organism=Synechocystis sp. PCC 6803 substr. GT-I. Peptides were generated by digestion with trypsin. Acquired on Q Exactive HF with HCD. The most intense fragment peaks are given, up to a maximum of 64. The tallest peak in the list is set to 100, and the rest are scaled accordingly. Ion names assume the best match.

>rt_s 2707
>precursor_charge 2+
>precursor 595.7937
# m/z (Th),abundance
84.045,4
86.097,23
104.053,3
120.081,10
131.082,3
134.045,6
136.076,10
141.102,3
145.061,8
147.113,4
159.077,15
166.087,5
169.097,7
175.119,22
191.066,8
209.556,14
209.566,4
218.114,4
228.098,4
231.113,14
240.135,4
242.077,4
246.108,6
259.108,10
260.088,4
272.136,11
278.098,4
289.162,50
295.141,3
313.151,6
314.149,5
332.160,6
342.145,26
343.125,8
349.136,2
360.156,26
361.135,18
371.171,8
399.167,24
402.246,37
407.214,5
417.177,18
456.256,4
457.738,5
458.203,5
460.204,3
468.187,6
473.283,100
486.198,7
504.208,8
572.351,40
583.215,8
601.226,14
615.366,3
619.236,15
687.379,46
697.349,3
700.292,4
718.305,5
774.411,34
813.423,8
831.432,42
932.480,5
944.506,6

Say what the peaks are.
175.12 y1 +R, 289.16 y2 +N, 402.25 y3 +I, 473.28 y4 +A, 572.35 y5 +V, 687.38 y6 +D, 774.41 y7 +S, 831.43 y8 +G, 932.48 y9 +T, 259.11 b2 +[Gln->pyro-Glu]-QF, 360.16 b3 +T, 417.18 b4 +G, 504.21 b5 +S, 619.24 b6 +D, 718.31 b7 +V, 272.14 y2-NH3, 456.26 y4-NH3, 813.42 y8-H2O, 407.21 y8-H2O^2, 457.74 y9-H2O^2, 342.15 b3-H2O, 343.13 b3-NH3, 399.17 b4-H2O, 486.20 b5-H2O, 601.23 b6-H2O, 700.29 b7-H2O, 84.05 a1, 231.11 a2, 332.16 a3, 131.08 int. TG-CO, 145.06 int. GS, 159.08 int. TG, 228.10 int. TGS-H2O, 242.08 int. GSD-H2O, 246.11 int. TGS, 260.09 int. GSD, 361.14 int. TGSD, 86.10 imm. L/I, 120.08 imm. F

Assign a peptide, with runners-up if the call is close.
* [Gln->pyro-Glu]-QFTGSDVAINR, 99%